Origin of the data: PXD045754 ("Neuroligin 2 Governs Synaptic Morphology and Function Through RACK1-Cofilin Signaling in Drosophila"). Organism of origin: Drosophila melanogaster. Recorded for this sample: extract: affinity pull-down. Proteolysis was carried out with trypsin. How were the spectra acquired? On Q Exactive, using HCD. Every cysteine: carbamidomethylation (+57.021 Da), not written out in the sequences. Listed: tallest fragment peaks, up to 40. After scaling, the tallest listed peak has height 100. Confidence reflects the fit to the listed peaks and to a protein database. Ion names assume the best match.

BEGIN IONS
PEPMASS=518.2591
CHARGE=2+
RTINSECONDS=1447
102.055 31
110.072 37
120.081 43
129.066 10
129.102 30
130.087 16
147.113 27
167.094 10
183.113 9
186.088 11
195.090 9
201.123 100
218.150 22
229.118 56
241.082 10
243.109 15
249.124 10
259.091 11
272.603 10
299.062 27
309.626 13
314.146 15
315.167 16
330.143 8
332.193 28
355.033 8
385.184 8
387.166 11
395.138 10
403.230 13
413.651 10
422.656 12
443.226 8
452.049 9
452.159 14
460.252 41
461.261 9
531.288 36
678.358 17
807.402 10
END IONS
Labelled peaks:
  147.11 y1 +K
  218.15 y2 +A
  332.19 y3 +N
  403.23 y4 +A
  460.25 y5 +G
  531.29 y6 +A
  678.36 y7 +F
  807.40 y8 +E
  229.12 b2 +VE
  129.10 y1-H2O
  130.09 y1-NH3
  315.17 y3-NH3
  443.23 y5-NH3
  201.12 a2
  129.07 internal AG
  186.09 internal AN
  241.08 internal EE-H2O
  243.11 internal GAN
  259.09 internal EE
  314.15 internal AGAN
  102.06 imm(E)
  120.08 imm(F)
Interpretation: VEEFAGANAK (high)
PTMs: none; Formula: C45H70N12O16; Monoisotopic mass: 1034.5033 Da; Mass error: +0.4 ppm; Intensity explained: 72%; Backbone bonds with an ion: 8 of 9; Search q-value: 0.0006; Species: Drosophila melanogaster; Order not fixed by the main ion series: V1-E2